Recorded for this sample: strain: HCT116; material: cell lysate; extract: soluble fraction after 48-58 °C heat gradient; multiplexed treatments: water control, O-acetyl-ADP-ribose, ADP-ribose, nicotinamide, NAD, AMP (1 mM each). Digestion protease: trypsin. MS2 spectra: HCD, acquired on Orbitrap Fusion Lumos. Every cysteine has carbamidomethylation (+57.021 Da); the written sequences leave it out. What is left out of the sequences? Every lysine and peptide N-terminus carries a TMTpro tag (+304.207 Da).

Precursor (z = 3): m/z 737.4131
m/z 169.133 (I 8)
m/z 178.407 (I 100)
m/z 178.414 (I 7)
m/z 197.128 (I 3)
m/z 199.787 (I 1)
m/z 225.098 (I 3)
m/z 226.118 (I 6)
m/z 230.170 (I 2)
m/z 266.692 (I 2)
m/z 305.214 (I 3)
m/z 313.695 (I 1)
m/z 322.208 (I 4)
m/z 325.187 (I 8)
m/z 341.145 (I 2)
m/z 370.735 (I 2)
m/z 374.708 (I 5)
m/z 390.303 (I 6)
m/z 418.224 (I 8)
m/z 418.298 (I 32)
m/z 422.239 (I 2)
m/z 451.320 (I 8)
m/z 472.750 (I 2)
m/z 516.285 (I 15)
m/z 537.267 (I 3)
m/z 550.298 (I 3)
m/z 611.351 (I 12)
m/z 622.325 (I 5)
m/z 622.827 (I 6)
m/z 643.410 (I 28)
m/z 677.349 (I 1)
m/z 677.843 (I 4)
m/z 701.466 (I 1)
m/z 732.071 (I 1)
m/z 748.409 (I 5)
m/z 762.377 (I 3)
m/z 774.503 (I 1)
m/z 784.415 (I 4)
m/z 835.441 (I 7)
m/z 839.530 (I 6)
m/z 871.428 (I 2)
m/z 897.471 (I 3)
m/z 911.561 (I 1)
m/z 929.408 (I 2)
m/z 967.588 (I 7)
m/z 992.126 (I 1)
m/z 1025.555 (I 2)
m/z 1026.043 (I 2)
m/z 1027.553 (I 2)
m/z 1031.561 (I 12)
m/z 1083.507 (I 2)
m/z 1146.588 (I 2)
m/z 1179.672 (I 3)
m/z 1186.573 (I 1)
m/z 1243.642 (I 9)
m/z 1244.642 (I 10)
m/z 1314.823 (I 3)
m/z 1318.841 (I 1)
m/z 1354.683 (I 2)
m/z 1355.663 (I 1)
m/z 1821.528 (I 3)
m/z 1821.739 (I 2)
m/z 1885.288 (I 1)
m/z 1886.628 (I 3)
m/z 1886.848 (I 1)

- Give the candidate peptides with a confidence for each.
  * LPQPVQPDPVSHCK [0.99]

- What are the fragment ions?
  418.30 b1 | 643.41 b3 | 516.29 y6^2+ | 1031.56 y6 | 611.35 y2 | 1244.64 y8 13C | 1243.64 y8 | 169.13 internal PV-CO | 325.19 internal QPV | 418.22 y4^2+ | 451.32 y1 | 835.44 y4 | 967.59 b6 | 839.53 b5 | 390.30 a1 | 622.83 y8^2+ 13C | 226.12 internal PQ | 622.33 y8^2+ | 374.71 y3^2+ | 748.41 y3 | 784.42 y11^2+ | 677.84 y9-NH3^2+ | 197.13 internal PV | 225.10 internal SH | 305.21 intact tag | 1179.67 b8 | 550.30 internal PQPVQ | 537.27 internal PVQPD | 422.24 internal PQPV | 1146.59 y7 | 341.15 internal QPD | 1354.68 y9-NH3 | 677.35 y9-H2O^2+

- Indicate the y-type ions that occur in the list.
  y1, y2, y3, y4, y6, y7, y8 and y11.